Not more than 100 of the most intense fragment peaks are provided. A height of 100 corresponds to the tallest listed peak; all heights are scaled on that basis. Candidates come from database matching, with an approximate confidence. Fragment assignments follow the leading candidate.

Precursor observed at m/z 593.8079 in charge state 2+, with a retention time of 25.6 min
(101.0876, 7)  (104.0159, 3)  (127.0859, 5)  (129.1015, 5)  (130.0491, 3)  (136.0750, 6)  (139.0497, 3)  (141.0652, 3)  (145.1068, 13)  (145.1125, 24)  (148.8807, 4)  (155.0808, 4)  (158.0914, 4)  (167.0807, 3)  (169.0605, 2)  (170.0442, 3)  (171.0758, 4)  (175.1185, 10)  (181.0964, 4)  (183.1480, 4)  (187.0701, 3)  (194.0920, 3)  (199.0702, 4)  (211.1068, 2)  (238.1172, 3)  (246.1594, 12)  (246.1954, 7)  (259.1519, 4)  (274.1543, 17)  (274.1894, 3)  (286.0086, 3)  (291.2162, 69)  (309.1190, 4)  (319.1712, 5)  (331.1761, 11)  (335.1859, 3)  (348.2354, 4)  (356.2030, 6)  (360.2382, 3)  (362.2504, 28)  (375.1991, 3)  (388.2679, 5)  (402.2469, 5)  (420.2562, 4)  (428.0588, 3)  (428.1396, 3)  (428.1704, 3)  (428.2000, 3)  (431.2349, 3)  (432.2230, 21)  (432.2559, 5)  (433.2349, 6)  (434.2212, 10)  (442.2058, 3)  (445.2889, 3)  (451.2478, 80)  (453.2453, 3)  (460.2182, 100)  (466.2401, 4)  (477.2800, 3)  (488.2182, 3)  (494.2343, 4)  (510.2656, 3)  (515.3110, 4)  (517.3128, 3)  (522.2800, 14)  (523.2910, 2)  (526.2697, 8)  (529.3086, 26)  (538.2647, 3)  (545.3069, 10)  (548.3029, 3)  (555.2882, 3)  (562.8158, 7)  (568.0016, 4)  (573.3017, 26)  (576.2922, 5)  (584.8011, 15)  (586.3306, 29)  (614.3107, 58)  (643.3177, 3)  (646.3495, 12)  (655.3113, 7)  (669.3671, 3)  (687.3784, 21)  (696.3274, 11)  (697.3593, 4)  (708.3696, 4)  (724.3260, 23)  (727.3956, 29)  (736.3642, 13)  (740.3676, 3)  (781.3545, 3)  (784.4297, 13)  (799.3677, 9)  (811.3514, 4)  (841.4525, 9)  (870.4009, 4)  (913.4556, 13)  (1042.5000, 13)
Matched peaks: 136.08: imm. Y; 169.06: GE-H2O internal; 187.07: GE internal; 246.16: a1; 274.15: b1; 274.19: y1-NH3; 291.22: y1; 331.18: b2; 432.22: a3; 433.23: y2-H2O; 434.22: y2-NH3; 442.21: b3-H2O; 451.25: y2; 460.22: b3; 545.31: a4; 555.29: b4-H2O; 573.30: b4; 584.80: prec-H2O^2; 614.31: y3; 708.37: a5; 727.40: y4; 736.36: b5; 913.46: y6
Top hit: [iTRAQ4plex]-EGEIYC[Carbamidomethyl]K[iTRAQ4plex] [fairly confident, 90%]
PTMs: an iTRAQ 4-plex tag on the N-terminus, carbamidomethylation on C6 and an iTRAQ 4-plex tag on K7
Chemical formula: C46[13C]6H83N11[15N]2O16S
Calculated mass: 1185.5943 Da
Precursor mass error: +5.8 ppm
Bond coverage: 6 of 6
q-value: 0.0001
From protein: Cysteine and glycine-rich protein 2 (CSRP2, Q16527)
Residues: 162-168
Taxon: Homo sapiens
Residues the ladder does not order: none

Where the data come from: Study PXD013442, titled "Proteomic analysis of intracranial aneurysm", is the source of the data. This sample is of Homo sapiens origin. Conditions of this sample: material: brain vessel tissue; groups in itraq mix: control and three intracranial aneurysm subgroups (pooled). The digesting enzyme was trypsin. The mass spectrometer used was LTQ Orbitrap, with HCD as the fragmentation method.